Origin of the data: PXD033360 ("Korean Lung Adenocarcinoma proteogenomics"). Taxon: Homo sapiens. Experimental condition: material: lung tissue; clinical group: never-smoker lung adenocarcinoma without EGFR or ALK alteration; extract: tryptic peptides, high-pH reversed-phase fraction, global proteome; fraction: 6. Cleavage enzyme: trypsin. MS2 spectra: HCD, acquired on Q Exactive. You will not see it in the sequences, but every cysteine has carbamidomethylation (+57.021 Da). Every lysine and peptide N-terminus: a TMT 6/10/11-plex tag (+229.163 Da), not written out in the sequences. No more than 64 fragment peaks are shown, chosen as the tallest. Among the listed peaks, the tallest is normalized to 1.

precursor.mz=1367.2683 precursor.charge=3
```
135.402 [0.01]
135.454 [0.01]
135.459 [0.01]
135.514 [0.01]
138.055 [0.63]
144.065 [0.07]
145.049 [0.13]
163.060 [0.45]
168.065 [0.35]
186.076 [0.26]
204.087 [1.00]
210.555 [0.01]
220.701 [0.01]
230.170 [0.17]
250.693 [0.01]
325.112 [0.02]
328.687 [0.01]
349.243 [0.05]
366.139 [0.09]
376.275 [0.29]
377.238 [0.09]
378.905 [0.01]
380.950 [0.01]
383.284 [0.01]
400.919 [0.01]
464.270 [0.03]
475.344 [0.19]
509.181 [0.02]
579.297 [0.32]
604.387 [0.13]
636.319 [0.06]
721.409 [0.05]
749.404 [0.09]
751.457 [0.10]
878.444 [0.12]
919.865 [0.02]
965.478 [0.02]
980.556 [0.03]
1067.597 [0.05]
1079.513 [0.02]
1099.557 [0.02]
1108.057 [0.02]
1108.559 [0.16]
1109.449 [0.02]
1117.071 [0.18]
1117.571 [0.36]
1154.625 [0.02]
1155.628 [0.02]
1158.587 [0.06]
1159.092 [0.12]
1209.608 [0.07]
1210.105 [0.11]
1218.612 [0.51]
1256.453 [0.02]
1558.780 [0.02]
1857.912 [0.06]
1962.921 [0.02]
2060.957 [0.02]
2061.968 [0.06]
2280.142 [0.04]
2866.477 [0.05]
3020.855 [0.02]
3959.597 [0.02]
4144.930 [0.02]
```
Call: FSDGLESN[+1864.6342]SSTQFEVK at M+2 (90%)
Modified residues: an N-glycan of composition HexNAc2Hex9 on N8
Calculated monoisotopic mass: 4096.7657 Da
Share of listed intensity explained: 75%
Backbone bonds with an ion: 14 of 15
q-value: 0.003
Observed mass: 4098.783 Da (M+2 peak)
Fragment assignments: 376.275 [y(1)+], 475.344 [y(2)+], 604.387 [y(3)+], 751.457 [y(4)+], 980.556 [y(6)+], 1067.597 [y(7)+], 1154.625 [y(8)+], 377.238 [b(1)+], 464.270 [b(2)+], 579.297 [b(3)+], 636.319 [b(4)+], 749.404 [b(5)+], 878.444 [b(6)+], 965.478 [b(7)+], 1079.513 [b(8)+], 349.243 [a(1)+], 721.409 [a(5)+], 138.055 [HexNAc fragment], 144.065 [HexNAc fragment], 168.065 [HexNAc-2H2O], 186.076 [HexNAc-H2O], 204.087 [HexNAc], 366.139 [HexHexNAc], 1117.071 [Y0++], 1218.612 [Y1++], 230.170 [cleaved tag], 1117.571 [Y0++ 13C], 1155.628 [y(8)+ 13C]